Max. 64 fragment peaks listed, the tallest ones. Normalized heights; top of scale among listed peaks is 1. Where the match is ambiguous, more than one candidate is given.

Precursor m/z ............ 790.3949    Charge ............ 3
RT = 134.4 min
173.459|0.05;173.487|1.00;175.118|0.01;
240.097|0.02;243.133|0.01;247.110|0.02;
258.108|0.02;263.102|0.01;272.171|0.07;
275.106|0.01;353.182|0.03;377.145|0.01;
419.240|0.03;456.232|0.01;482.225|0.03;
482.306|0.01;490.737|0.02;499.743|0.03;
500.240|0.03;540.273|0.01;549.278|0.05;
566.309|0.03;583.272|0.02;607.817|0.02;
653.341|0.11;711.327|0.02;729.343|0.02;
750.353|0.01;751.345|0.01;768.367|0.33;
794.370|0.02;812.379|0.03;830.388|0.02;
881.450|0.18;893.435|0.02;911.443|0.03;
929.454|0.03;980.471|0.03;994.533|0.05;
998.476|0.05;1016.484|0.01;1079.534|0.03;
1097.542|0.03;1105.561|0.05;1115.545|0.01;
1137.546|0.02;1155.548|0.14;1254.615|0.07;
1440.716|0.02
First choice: EQLETQTVSVVC(cm)LLN(deam)SFFPR
Confidence: firm, 99%
Modified residues: carboxymethylation on C12 and deamidation on N15; Precursor error: +0.3 ppm; Neutral mass: 2368.163 Da
What each peak is: 175.118 y1+ | 240.097 b2-H2O+ | 243.133 int(LE) | 247.110 int(C(cm)L-CO) | 258.108 b2+ | 272.171 y2+ | 275.106 int(C(cm)L) | 353.182 b3-H2O+ | 419.240 y3+ | 482.225 b4-H2O+ | 549.278 y4-NH3+ | 566.309 y4+ | 583.272 b5-H2O+ | 653.341 y5+ | 711.327 b6-H2O+ | 729.343 b6+ | 750.353 y6-H2O+ | 751.345 y6-NH3+ | 768.367 y6+ | 812.379 b7-H2O+ | 830.388 b7+ | 881.450 y7+ | 911.443 b8-H2O+ | 929.454 b8+ | 994.533 y8+ | 998.476 b9-H2O+ | 1016.484 b9+ | 1097.542 b10-H2O+ | 1115.545 b10+ | 1137.546 y9-H2O+ | 1155.548 y9+ | 1254.615 y10+ | 1440.716 y12+

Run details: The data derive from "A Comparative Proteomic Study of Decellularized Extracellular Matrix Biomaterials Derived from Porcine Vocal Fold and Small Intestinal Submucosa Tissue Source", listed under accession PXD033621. Species sampled: Sus scrofa. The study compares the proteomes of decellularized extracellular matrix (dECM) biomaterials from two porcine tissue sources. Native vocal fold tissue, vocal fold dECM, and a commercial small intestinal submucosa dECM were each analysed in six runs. Proteolysis: trypsin. Instrument of acquisition: Orbitrap Fusion.